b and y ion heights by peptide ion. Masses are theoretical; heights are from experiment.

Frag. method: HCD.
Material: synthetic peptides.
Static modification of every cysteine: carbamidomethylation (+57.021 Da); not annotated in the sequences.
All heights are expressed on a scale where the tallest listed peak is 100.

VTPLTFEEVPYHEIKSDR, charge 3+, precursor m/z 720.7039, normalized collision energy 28
	175.119,23.8% y1
	201.123,25.1% b2
	442.733,8.6% y7++
	572.791,38.3% y9++
	618.357,6.7% y5
	622.325,13.4% y10++
	686.846,9.2% y11++
	747.400,10.8% y6
	751.368,18.5% y12++
	824.902,39.9% y13++
	875.426,100.0% y14++
	884.458,10.1% y7
	892.467,6.9% b15++
	931.968,16.5% y15++
	980.494,49.4% y16++
	1144.575,43.4% y9

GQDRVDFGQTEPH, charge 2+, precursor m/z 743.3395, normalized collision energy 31
	156.077,19.8% y1
	186.087,1.6% b2
	253.130,100.0% y2
	301.114,0.3% b3
	382.172,3.0% y3
	438.204,0.5% b8++
	457.215,1.9% b4
	483.220,3.0% y4
	502.233,2.2% b9++
	552.757,2.9% b10++
	556.284,1.5% b5
	593.286,3.7% y10++
	611.278,0.4% y5
	617.278,1.3% b11++
	650.799,0.7% y11++
	665.805,1.0% b12++
	668.300,2.0% y6
	671.311,11.9% b6
	815.368,3.9% y7
	818.379,3.7% b7
	875.401,2.5% b8
	930.395,1.3% y8
	1003.459,5.7% b9
	1029.464,0.8% y9
	1104.507,4.7% b10
	1233.549,51.4% b11
	1300.592,0.3% y11
	1330.602,0.8% b12

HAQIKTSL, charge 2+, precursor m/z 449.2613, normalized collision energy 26
	110.071,79.9% imm(H)
	132.102,12.1% y1
	209.103,100.0% b2
	219.134,59.6% y2
	289.674,3.4% b5++
	320.182,18.9% y3
	337.162,28.4% b3
	340.198,48.9% b6++
	383.714,67.4% b7++
	448.277,31.5% y4
	450.246,62.1% b4
	561.361,22.9% y5
	578.341,47.0% b5
	679.389,21.0% b6
	689.419,52.1% y6
	760.456,63.2% y7
	766.421,4.5% b7

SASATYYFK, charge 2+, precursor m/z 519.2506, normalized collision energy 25
	147.113,3.1% y1
	159.076,52.0% b2
	246.108,8.7% b3
	294.181,6.0% y2
	317.146,0.9% b4
	361.181,1.6% y5++
	396.700,0.3% y6++
	418.193,0.8% b5
	440.216,5.4% y7++
	457.245,5.6% y3
	475.735,2.5% y8++
	620.308,8.6% y4
	721.356,28.2% y5
	744.320,0.3% b7
	792.393,18.7% y6
	879.425,100.0% y7
	950.462,4.0% y8

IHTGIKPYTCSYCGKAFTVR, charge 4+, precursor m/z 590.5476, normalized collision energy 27
	175.119,1.8% y1
	251.150,26.5% b2
	352.198,3.3% b3
	375.235,1.5% y3
	522.303,5.1% y4
	551.279,3.5% y9++
	570.597,8.1% y14+++
	586.300,100.0% b10++
	593.341,8.4% y5
	594.795,1.5% y10++
	613.296,4.9% y15+++
	650.398,1.6% b6
	669.997,8.0% y17+++
	674.810,3.7% y11++
	703.680,73.1% y18+++
	711.348,1.6% b12++
	725.334,8.6% y12++
	749.366,4.6% y19+++
	778.457,2.1% y7
	806.866,3.3% y13++
	855.392,18.3% y14++
	1004.493,1.6% y17++

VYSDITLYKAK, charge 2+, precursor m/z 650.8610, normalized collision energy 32
	147.113,13.9% y1
	218.150,12.8% y2
	263.139,48.3% b2
	346.245,24.3% y3
	350.171,6.5% b3
	418.766,2.8% y7++
	465.198,12.3% b4
	476.279,4.9% y8++
	509.308,26.2% y4
	519.795,13.1% y9++
	578.282,1.4% b5
	601.327,20.8% y10++
	622.392,17.0% y5
	679.330,1.6% b6
	723.440,50.4% y6
	836.524,21.3% y7
	951.551,21.9% y8
	1038.583,100.0% y9
	1201.646,19.2% y10

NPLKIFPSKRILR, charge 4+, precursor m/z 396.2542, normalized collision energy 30
	175.119,4.0% y1
	212.103,0.8% b2
	279.198,0.3% y4++
	288.203,0.4% y2
	290.527,10.0% y7+++
	325.187,1.8% b3
	339.550,2.3% y8+++
	343.245,1.8% y5++
	386.761,13.9% y6++
	401.287,1.0% y3
	419.943,6.5% y10+++
	435.288,100.0% y7++
	453.282,0.7% b4
	457.638,4.1% y11+++
	489.989,13.6% y12+++
	508.822,23.1% y8++
	565.364,23.1% y9++
	566.366,5.4% b5
	629.411,16.5% y10++
	685.953,5.6% y11++
	772.515,0.3% y6
	869.568,0.5% y7

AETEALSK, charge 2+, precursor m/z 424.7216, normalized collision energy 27
	147.113,7.5% y1
	201.087,41.6% b2
	234.145,19.8% y2
	302.135,11.5% b3
	324.682,5.4% y6++
	347.229,9.5% y3
	418.266,17.9% y4
	547.309,14.6% y5
	648.356,100.0% y6
	777.399,10.5% y7

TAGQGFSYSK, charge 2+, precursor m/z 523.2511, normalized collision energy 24
	147.113,9.1% y1
	173.092,61.1% b2
	230.114,6.5% b3
	234.145,8.8% y2
	358.172,9.6% b4
	397.208,2.7% y3
	408.698,3.8% y7++
	437.209,7.0% y8++
	472.727,8.3% y9++
	484.240,11.7% y4
	631.309,6.1% y5
	688.330,46.6% y6
	816.389,8.4% y7
	873.410,100.0% y8
	944.447,9.3% y9

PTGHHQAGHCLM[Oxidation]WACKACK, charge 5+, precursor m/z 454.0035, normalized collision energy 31
	147.113,76.4% y1
	199.108,26.9% b2
	253.641,14.5% y4++
	256.129,16.0% b3
	265.627,14.0% b5++
	307.143,48.7% y2
	329.656,21.0% b6++
	333.657,24.4% y5++
	361.823,24.1% b10+++
	378.181,70.7% y3
	393.188,50.6% b4
	448.529,37.0% y10+++
	448.529,37.0% b12+++
	462.215,73.5% y7++
	462.215,73.5% b9++
	494.215,21.0% y11+++
	506.276,40.4% y4
	513.223,17.3% y12+++
	530.247,24.6% b5
	535.733,30.1% y8++
	542.230,35.2% b10++
	592.275,20.9% y9++
	598.773,21.5% b11++
	625.274,34.0% y15+++
	666.306,100.0% y5
	672.290,84.6% y10++
	672.290,84.6% b12++
	737.343,63.2% y6
	769.330,17.8% y12++
	923.423,38.3% y7
	923.423,38.3% b9

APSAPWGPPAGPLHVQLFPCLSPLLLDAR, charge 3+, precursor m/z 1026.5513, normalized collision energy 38
	169.097,21.5% b2
	175.119,18.9% y1
	246.156,100.0% y2
	256.129,36.3% b3
	327.166,26.3% b4
	361.183,6.9% y3
	424.219,2.1% b5
	474.267,3.5% y4
	579.321,2.1% y10++
	587.351,5.6% y5
	610.298,2.9% b6
	627.847,3.8% y11++
	667.320,8.2% b7
	668.844,5.3% b14++
	700.435,2.8% y6
	718.378,2.1% b15++
	764.373,2.6% b8
	782.407,4.1% b16++
	797.488,26.1% y7
	884.520,19.1% y8
	989.484,3.9% b11
	997.604,9.4% y9
	1073.596,2.4% y19++
	1157.635,18.9% y10
	1157.641,18.9% y21++
	1199.621,4.9% b13
	1206.167,12.7% y22++
	1234.678,9.4% y23++
	1254.688,85.8% y11
	1327.717,2.8% y24++
	1376.244,2.9% y25++
	1401.756,31.6% y12
	1514.840,15.0% y13
	1642.899,14.7% y14
	1741.967,8.3% y15
	1879.026,3.6% y16

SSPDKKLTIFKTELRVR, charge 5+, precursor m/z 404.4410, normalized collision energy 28
	175.071,28.5% b2
	175.119,49.9% y1
	272.190,57.4% y4++
	274.187,3.2% y2
	324.190,2.8% b9+++
	350.214,15.5% y8+++
	387.235,53.7% y6++
	387.908,3.9% y9+++
	421.591,18.9% y10+++
	451.283,40.5% y7++
	459.286,12.3% y11+++
	485.782,14.1% b9++
	501.984,17.8% y12+++
	524.817,100.0% y8++
	544.682,29.0% y13+++
	581.359,24.2% y9++
	583.024,39.6% y14+++
	631.883,27.4% y10++
	644.386,37.6% y16+++
	688.425,18.5% y11++
	752.472,11.3% y12++

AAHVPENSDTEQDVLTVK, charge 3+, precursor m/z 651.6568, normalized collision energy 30
	143.081,4.6% b2
	147.113,39.3% y1
	246.181,21.0% y2
	280.140,70.2% b3
	303.156,2.2% b6++
	347.229,52.1% y3
	360.177,13.3% b7++
	379.209,100.0% b4
	401.737,6.1% y7++
	403.693,14.2% b8++
	460.313,42.1% y4
	461.207,14.9% b9++
	476.262,4.4% b5
	511.731,23.1% b10++
	516.782,6.6% y9++
	559.381,22.3% y5
	576.252,4.9% b11++
	605.304,27.6% b6
	674.408,65.7% y6
	697.795,13.0% b13++
	719.347,22.5% b7
	787.881,5.6% y14++
	802.467,78.4% y7
	806.379,15.3% b8
	921.406,28.2% b9
	931.509,42.1% y8
	1022.454,12.7% b10
	1032.557,27.9% y9
	1147.584,9.7% y10
	1151.496,8.2% b11
	1234.616,4.1% y11